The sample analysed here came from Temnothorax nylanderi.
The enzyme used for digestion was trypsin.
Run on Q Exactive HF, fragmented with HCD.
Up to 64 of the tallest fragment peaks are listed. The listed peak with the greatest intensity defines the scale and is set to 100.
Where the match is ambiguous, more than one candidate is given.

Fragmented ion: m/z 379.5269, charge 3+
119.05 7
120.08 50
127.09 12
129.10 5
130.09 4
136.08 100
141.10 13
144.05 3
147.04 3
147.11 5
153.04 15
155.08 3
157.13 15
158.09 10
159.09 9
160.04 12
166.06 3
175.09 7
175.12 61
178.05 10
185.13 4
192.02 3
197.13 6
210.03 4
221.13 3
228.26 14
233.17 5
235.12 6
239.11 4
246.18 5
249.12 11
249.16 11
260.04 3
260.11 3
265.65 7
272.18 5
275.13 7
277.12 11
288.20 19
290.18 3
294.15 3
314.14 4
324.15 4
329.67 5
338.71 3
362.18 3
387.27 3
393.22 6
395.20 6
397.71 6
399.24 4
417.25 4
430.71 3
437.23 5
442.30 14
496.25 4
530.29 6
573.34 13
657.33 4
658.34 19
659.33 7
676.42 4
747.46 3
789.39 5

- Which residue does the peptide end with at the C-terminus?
  R = arginine.

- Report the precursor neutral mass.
  Taking the proton mass 1.00728 off the m/z and then multiplying by 3 gives 1135.559 Da.

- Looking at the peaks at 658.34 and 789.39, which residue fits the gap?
  For a gap of 131.05, the match is methionine (M), with residue mass 131.04.

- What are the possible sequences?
  1. YLAMGAHFAR - 99%

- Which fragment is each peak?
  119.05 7 ?
120.08 50 immonium F
127.09 12 ?
129.10 5 ?
130.09 4 ?
136.08 100 immonium Y
141.10 13 ?
144.05 3 ?
147.04 3 ?
147.11 5 ?
153.04 15 ?
155.08 3 ?
157.13 15 int LA-28
158.09 10 y1-17
159.09 9 ?
160.04 12 ?
166.06 3 ?
175.09 7 ?
175.12 61 y1
178.05 10 ?
185.13 4 int LA
192.02 3 ?
197.13 6 ?
210.03 4 ?
221.13 3 ?
228.26 14 ?
233.17 5 ?
235.12 6 ?
239.11 4 ?
246.18 5 ?
249.12 11 ?
249.16 11 a2
260.04 3 ?
260.11 3 int AMG
265.65 7 y4^2+
272.18 5 ?
275.13 7 ?
277.12 11 ?
288.20 19 ?
290.18 3 ?
294.15 3 ?
314.14 4 ?
324.15 4 ?
329.67 5 y6^2+
338.71 3 ?
362.18 3 ?
387.27 3 ?
393.22 6 y3
395.20 6 y7^2+
397.71 6 ?
399.24 4 ?
417.25 4 ?
430.71 3 y8^2+
437.23 5 ?
442.30 14 ?
496.25 4 ?
530.29 6 y4
573.34 13 ?
657.33 4 ?
658.34 19 y6
659.33 7 ?
676.42 4 ?
747.46 3 ?
789.39 5 y7

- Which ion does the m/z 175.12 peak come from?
  m/z 175.12 is y1: the last residue (R), charge 1+.

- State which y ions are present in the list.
  y1, y3, y4, y6, y7 and y8.